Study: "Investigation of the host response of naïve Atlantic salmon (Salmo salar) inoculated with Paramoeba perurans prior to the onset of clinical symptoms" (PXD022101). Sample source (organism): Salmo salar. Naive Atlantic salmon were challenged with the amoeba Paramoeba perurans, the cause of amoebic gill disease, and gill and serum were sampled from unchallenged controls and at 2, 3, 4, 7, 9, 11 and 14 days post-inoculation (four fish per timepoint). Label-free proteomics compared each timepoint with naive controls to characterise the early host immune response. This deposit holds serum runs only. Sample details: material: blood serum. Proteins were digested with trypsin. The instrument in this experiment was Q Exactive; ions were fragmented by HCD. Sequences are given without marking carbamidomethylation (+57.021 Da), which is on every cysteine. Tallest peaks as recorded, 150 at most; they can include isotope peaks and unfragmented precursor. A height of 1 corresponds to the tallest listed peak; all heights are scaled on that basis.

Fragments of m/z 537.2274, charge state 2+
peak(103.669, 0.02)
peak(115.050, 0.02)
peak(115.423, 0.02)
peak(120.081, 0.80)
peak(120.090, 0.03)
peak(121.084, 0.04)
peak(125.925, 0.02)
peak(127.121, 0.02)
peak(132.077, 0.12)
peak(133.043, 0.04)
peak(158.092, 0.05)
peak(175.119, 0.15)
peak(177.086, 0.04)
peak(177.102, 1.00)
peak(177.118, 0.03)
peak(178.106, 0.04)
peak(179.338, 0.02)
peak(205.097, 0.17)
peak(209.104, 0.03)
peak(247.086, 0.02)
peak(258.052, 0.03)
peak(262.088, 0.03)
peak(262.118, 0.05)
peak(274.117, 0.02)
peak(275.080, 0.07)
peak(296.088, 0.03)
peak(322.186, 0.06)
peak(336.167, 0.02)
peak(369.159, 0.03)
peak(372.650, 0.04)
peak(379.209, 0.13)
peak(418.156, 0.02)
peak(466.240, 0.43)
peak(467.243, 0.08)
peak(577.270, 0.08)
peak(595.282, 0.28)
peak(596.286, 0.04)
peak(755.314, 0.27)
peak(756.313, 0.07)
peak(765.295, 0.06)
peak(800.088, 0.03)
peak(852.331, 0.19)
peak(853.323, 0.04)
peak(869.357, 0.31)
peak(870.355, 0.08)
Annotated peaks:
* 177.102 = a2
* 120.081 = imm(F)
* 466.240 = y4
* 869.357 = y7
* 595.282 = y5
* 755.314 = y6
* 852.331 = y7-NH3
* 205.097 = b2
* 175.119 = y1
* 379.209 = y3
* 870.355 = y7 13C
* 577.270 = y5-H2O
* 467.243 = y4 13C
* 275.080 = int NC
* 756.313 = y6 13C
* 322.186 = y2
* 262.118 = int FN
* 158.092 = y1-NH3
* 133.043 = imm(C(cam))
* 178.106 = a2 13C
* 596.286 = y5 13C
* 121.084 = imm(F) 13C
* 369.159 = y6-H2O++
* 247.086 = int NC-CO
Top candidate: GFNCESGFR
Assignment confidence: 99%
Modifications: only the fixed ones
Molecular formula: C45H64N14O15S
Calculated monoisotopic mass: 1072.4396 Da
Cleavages seen: 7 of 8
Protein: Complement C4 (LOC106573398, A0ABM3EVL7)
Position in protein: 647-655
Organism: Salmo salar
Precursor neutral mass: 1072.440 Da
Order not shown by the fragments: G1-F2